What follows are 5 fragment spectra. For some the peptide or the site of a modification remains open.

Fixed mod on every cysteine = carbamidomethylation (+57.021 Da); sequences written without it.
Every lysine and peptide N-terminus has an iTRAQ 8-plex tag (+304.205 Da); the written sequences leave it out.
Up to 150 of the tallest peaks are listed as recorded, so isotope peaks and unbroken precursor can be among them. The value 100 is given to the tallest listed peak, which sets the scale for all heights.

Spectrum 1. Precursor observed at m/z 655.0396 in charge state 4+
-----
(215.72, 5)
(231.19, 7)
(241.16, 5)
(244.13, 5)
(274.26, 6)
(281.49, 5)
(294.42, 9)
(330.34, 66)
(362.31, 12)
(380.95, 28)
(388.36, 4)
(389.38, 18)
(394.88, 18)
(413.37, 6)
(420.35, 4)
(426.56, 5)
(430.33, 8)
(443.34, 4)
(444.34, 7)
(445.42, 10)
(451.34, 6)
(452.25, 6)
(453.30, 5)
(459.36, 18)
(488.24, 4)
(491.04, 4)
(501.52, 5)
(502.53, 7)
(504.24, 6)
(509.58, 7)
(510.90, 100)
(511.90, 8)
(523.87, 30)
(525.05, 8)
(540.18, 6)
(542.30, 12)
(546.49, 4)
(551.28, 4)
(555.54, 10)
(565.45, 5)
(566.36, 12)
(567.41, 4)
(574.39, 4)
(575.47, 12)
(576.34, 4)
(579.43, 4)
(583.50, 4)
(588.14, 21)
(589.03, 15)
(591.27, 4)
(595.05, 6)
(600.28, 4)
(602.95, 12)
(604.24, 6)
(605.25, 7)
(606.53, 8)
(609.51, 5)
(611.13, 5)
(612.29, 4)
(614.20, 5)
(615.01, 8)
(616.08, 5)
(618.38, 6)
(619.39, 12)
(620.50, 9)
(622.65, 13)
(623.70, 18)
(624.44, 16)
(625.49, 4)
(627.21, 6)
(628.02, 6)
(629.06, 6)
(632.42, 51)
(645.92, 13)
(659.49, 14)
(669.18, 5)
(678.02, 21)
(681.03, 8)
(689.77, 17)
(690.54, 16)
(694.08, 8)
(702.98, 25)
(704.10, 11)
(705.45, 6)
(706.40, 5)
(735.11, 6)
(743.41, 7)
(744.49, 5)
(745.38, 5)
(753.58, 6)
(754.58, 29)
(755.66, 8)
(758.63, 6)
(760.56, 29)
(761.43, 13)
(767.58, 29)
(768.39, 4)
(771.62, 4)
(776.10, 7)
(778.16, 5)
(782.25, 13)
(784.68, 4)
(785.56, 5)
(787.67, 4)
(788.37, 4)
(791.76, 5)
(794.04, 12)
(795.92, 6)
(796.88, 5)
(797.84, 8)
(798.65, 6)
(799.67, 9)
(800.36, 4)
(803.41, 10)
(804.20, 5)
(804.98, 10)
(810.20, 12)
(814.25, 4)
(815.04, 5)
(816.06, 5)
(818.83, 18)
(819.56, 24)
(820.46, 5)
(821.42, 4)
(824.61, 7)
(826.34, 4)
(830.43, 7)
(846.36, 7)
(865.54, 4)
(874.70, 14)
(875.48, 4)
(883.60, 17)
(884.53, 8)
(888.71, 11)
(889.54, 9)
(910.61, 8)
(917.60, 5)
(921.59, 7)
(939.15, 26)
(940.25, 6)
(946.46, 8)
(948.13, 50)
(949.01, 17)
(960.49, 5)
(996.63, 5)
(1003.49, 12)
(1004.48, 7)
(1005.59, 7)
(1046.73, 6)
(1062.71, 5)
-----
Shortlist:
* RM(+15.99)DEEEEDNEGGEW(+31.99)ERVR, very likely
Peak annotations: 274.26 = y2, 362.31 = b3²⁺, 389.38 = y5²⁺, 430.33 = y3, 510.90 = y8²⁺, 542.30 = y4-NH3, 575.47 = y9²⁺, 632.42 = y10²⁺ or y15³⁺, 678.02 = b8²⁺, 689.77 = y11²⁺, 754.58 = y12²⁺, 799.67 = b10²⁺, 818.83 = y13²⁺ or b11-H2O²⁺, 883.60 = y14²⁺, 948.13 = y15²⁺, 1003.49 = y8-NH3, 1004.48 = y8-NH3+i

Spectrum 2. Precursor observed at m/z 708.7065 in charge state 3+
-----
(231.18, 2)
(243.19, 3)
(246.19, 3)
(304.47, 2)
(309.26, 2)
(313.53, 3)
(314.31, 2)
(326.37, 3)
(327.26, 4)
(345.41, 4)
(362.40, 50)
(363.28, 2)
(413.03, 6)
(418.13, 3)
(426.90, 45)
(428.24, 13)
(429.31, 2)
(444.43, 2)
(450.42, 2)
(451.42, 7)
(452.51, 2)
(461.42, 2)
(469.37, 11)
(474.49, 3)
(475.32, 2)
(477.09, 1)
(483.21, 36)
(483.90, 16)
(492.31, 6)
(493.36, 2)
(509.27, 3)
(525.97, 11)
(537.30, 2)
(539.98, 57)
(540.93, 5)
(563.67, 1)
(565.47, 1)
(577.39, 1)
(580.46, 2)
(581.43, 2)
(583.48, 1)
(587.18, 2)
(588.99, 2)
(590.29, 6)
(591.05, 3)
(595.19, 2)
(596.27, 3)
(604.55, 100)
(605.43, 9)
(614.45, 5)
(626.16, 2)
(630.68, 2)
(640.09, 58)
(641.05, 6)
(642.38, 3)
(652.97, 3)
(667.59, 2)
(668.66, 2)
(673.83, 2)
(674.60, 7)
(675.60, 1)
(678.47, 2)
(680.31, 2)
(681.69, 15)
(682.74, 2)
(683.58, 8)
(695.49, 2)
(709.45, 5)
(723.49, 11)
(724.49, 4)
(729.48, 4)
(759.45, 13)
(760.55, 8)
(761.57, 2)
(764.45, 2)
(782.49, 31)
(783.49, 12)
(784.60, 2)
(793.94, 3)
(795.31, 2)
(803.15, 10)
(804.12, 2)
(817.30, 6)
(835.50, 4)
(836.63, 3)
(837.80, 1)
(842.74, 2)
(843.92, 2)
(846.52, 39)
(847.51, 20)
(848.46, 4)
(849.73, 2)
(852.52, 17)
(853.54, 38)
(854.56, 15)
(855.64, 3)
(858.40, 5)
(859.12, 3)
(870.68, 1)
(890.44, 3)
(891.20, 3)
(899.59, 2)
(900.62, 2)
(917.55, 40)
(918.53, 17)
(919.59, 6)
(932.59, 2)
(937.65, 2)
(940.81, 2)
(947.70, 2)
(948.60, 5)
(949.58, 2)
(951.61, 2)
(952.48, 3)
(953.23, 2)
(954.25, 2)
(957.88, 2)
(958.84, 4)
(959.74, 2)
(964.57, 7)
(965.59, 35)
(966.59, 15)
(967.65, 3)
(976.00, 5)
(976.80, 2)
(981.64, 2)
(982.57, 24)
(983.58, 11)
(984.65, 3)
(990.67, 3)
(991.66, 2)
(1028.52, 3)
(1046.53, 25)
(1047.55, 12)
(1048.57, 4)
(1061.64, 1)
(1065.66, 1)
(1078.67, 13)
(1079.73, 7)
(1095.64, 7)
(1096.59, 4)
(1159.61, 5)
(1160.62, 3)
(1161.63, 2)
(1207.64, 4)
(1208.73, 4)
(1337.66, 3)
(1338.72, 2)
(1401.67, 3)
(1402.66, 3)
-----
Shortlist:
* RFDEILEASD(-18.01)GIM(+15.99)VAR, likely
* RFDEILEAS(-18.01)DGIM(+15.99)VAR, long shot
Peak annotations under the best match: 246.19 = y2, 327.26 = y3-H2O, 345.41 = y3, 362.40 = b3²⁺, 426.90 = b4²⁺, 461.42 = b1, 483.21 = b5²⁺, 492.31 = y4, 493.36 = y4+i, 539.98 = b6²⁺, 604.55 = b7²⁺, 605.43 = y5, 640.09 = b8²⁺, 683.58 = b9²⁺, 723.49 = b3, 724.49 = b3+i, 759.45 = y7, 835.50 = b4-NH3, 846.52 = y8, 847.51 = y8+i, 852.52 = b4, 917.55 = y9, 918.53 = y9+i, 948.60 = b5-NH3, 949.58 = b5-NH3+i, 965.59 = b5, 966.59 = b5+i, 1046.53 = y10, 1047.55 = y10+i, 1078.67 = b6, 1079.73 = b6+i, 1159.61 = y11, 1160.62 = y11+i, 1207.64 = b7, 1208.73 = b7+i, 1401.67 = y13, 1402.66 = y13+i

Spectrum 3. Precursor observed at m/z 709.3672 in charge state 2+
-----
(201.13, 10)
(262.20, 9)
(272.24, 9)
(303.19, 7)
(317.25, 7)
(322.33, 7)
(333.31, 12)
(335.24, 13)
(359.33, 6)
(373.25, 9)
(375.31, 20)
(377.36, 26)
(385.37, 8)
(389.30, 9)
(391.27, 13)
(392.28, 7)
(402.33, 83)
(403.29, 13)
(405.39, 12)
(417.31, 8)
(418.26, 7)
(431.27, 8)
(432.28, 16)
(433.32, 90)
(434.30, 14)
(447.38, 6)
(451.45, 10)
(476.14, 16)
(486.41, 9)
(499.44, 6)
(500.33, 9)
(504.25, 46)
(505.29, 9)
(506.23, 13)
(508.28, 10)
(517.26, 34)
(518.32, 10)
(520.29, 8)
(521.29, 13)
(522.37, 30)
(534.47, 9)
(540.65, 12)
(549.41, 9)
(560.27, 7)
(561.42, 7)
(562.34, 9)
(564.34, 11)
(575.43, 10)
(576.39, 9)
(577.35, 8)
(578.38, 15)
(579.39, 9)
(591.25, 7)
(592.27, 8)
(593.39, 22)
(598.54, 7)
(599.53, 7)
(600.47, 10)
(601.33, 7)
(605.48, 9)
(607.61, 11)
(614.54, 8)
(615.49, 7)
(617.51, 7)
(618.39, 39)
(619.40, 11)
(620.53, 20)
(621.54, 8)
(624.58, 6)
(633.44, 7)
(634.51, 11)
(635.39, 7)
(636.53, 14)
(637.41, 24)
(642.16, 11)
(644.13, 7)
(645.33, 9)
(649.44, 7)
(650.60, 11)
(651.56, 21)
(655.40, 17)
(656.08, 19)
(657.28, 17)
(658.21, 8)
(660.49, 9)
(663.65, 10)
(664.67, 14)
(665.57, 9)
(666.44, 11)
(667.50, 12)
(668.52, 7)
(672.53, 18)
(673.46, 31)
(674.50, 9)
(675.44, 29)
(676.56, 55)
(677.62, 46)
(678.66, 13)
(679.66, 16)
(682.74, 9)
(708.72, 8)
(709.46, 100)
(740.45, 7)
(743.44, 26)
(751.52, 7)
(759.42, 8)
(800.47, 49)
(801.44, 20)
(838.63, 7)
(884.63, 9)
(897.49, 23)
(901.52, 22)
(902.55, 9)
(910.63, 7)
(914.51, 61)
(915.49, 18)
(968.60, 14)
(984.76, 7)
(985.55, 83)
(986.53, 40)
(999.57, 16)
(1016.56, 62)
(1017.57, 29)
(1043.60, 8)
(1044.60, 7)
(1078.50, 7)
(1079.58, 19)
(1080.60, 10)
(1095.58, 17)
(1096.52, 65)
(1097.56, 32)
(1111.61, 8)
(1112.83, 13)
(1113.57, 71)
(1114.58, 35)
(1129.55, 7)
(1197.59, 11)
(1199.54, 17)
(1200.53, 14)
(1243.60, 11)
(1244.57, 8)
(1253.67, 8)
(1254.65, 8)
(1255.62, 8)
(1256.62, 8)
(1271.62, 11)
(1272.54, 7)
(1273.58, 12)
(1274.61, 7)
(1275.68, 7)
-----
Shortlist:
* QANGPEDLNR, near certain
Peak annotations: 272.24 = y2-NH3, 402.33 = y3, 403.29 = y3+i, 405.39 = a1, 433.32 = b1, 434.30 = b1+i, 486.41 = b2-H2O, 499.44 = y4-H2O, 500.33 = y4-NH3, 504.25 = b2, 505.29 = b2+i, 517.26 = y4, 518.32 = y4+i, 600.47 = b3-H2O, 618.39 = b3, 619.40 = b3+i, 675.44 = b4, 743.44 = y6, 800.47 = y7, 801.44 = y7+i, 897.49 = y8-NH3, 901.52 = b6, 902.55 = b6+i, 914.51 = y8, 915.49 = y8+i, 985.55 = y9, 986.53 = y9+i, 999.57 = b7-NH3, 1016.56 = b7, 1017.57 = b7+i, 1111.61 = b8-H2O, 1129.55 = b8, 1243.60 = b9, 1244.57 = b9+i

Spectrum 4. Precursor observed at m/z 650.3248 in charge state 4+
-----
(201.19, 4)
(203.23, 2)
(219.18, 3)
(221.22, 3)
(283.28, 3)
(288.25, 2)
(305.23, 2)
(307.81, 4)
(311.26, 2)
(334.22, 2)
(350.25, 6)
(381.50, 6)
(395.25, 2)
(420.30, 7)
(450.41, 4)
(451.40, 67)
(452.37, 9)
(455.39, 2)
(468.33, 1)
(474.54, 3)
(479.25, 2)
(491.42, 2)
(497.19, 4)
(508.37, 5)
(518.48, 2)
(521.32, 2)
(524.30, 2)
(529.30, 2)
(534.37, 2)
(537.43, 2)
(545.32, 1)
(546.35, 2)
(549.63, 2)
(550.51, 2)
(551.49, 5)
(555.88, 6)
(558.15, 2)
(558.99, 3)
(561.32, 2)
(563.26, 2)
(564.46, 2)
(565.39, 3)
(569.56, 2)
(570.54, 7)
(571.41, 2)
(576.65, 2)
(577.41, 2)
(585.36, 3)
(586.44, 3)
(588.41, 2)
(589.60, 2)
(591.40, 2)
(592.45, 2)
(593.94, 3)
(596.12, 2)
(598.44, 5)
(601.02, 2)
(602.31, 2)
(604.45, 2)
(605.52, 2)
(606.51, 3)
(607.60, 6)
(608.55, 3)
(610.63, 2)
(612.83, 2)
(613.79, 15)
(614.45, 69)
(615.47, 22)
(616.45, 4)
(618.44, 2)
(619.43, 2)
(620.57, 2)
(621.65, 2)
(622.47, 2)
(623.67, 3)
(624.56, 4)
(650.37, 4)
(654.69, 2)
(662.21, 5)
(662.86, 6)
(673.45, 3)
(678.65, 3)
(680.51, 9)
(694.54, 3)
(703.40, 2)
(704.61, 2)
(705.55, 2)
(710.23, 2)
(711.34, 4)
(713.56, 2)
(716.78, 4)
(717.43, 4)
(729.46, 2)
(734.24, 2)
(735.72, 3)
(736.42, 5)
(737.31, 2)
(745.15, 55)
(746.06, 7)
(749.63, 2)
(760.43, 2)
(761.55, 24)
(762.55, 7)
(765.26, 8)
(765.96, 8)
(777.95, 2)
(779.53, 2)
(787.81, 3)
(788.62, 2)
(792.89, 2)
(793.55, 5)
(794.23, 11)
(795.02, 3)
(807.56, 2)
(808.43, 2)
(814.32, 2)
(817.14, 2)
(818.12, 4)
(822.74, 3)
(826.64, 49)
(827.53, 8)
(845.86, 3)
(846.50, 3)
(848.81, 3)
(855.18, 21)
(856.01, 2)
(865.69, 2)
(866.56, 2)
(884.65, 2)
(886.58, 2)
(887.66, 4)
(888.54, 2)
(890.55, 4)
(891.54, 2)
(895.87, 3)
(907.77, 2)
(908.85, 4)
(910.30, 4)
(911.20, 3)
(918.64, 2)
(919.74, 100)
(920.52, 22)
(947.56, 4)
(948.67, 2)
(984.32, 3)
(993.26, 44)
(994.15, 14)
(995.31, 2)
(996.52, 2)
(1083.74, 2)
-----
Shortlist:
* RNPDDITNEEYGEFYK, near certain
Peak annotations: 451.40 = y1, 452.37 = y1+i, 614.45 = y2, 615.47 = y2+i, 680.51 = b9²⁺, 745.15 = b10²⁺, 761.55 = y3, 762.55 = y3+i, 826.64 = b11²⁺, 855.18 = b12²⁺, 890.55 = y4, 891.54 = y4+i, 919.74 = b13²⁺, 947.56 = y5, 948.67 = y5+i, 993.26 = b14²⁺

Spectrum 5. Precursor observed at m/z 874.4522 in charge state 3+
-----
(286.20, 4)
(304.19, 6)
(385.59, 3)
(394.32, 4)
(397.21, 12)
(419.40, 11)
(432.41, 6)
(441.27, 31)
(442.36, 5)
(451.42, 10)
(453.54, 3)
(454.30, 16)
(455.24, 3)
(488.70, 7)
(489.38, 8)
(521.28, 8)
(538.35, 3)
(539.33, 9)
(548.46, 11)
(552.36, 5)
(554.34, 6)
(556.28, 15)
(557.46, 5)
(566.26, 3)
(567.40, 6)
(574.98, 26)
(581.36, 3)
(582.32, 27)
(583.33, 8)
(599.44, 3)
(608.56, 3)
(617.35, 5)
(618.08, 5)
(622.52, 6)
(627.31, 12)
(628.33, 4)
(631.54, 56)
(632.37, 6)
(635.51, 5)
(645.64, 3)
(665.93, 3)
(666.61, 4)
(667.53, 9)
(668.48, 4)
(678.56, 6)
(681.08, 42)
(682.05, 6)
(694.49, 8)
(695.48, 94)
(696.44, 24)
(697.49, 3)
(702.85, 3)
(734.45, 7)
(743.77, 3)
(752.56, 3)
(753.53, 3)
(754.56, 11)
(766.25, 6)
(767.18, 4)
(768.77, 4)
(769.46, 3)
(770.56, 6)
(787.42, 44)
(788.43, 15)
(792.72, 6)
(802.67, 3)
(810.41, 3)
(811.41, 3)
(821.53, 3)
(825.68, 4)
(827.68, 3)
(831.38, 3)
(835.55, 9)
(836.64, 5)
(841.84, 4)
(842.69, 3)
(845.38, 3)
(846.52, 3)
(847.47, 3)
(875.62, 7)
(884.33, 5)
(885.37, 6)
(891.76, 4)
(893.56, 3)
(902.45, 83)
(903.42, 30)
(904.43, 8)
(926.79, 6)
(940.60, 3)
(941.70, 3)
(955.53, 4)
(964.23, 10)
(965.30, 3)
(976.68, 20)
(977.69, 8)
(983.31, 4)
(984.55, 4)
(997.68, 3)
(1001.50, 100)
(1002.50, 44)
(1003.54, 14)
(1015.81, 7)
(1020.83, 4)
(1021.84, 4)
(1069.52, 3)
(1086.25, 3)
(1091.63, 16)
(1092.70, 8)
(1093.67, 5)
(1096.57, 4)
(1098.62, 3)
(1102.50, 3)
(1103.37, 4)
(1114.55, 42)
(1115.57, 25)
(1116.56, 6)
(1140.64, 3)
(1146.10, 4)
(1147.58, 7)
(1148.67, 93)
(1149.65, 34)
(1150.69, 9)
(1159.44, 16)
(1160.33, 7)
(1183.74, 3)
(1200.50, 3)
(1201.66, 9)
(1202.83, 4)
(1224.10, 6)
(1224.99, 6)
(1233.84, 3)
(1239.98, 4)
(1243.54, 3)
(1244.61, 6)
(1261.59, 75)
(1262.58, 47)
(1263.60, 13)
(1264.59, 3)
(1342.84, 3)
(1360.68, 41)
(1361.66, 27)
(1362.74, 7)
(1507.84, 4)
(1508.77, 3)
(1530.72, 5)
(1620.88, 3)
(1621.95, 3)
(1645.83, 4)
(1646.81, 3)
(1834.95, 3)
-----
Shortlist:
* NYLPAIN(+0.98)GIVFLVDCADHER, near certain
Peak annotations: 286.20 = y2-H2O, 304.19 = y2, 419.40 = b1, 441.27 = y3, 442.36 = y3+i, 454.30 = y11³⁺, 539.33 = y4-NH3, 554.34 = a2, 556.28 = y4, 557.46 = y4+i, 574.98 = b8²⁺, 582.32 = b2, 583.33 = b2+i, 627.31 = y5, 628.33 = y5+i, 631.54 = y10²⁺, 667.53 = a3, 681.08 = b10²⁺ or y11²⁺, 695.48 = b3, 696.44 = b3+i, 754.56 = b11²⁺, 787.42 = y6, 788.43 = y6+i, 835.55 = a5, 885.37 = y7-NH3, 902.45 = y7, 903.42 = y7+i, 964.23 = y17²⁺, 976.68 = b6, 977.69 = b6+i, 1001.50 = y8, 1002.50 = y8+i, 1091.63 = b7, 1092.70 = b7+i, 1096.57 = y9-H2O, 1114.55 = y9, 1115.57 = y9+i, 1148.67 = b8, 1149.65 = b8+i, 1159.44 = b18²⁺, 1261.59 = y10, 1262.58 = y10+i, 1360.68 = y11, 1361.66 = y11+i, 1507.84 = b11, 1508.77 = b11+i, 1530.72 = y13, 1620.88 = b12, 1621.95 = b12+i, 1645.83 = y14, 1646.81 = y14+i

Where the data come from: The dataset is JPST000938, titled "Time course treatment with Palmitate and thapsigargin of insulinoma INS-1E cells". In terms of species, the sample is from Rattus rattus. Digestion protease: trypsin. Precursors were fragmented using CID; instrument: LTQ Orbitrap Velos. Fragments were measured at unit resolution, so match them within 0.5 m/z.